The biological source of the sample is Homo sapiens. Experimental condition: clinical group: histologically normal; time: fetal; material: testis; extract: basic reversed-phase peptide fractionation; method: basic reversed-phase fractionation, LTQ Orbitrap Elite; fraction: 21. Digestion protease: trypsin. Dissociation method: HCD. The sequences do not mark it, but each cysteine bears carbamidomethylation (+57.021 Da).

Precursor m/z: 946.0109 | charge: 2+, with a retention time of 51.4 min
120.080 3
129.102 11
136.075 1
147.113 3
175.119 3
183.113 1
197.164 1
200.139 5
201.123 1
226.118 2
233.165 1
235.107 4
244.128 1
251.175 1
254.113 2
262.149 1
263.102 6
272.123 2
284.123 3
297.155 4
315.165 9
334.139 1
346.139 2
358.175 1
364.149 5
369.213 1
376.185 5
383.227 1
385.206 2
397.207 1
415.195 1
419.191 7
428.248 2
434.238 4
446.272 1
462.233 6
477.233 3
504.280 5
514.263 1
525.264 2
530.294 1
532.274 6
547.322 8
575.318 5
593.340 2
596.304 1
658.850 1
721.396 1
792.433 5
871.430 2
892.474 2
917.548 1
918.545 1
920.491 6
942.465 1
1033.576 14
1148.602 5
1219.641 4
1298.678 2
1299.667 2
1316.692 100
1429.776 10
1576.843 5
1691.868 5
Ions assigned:
y(1) +R: 175.119
y(2) +S: 262.149
y(4) +AI: 446.272
y(5) +F: 593.340
y(6) +Q: 721.396
y(7) +A: 792.433
y(8) +Q: 920.491
y(9) +I: 1033.576
y(10) +D: 1148.602
y(11) +A: 1219.641
y(12) +P: 1316.692
y(12)++: 658.850
y(13) +L: 1429.776
y(14) +F: 1576.843
y(15) +D: 1691.868
b(2) +AK: 200.139
b(3) +D: 315.165
b(4) +F: 462.233
b(5) +L: 575.318
b(12): 1298.678
y(12)-NH3: 1299.667
b(2)-NH3: 183.113
b(3)-H2O: 297.155
a(4): 434.238
a(5): 547.322
int(IS): 201.123
int(DF-CO): 235.107
int(KD): 244.128
int(DF): 263.102
int(PAD): 284.123
int(DFL): 376.185
int(LPAD): 397.207
int(KDFL): 504.280
int(PADIQ): 525.264
int(PADIQA): 596.304
imm(F): 120.080
Candidate sequences:
1) AKDFLPADIQAQFAISR (very strong)
PTMs: none | Precursor mass error: +3.9 ppm | Bonds covered: 14 of 16 | Protein match: Sorting nexin-8 (SNX8, Q9Y5X2) | Taxon: Homo sapiens | Order not fixed by the main ion series: A1-K2, A14-I15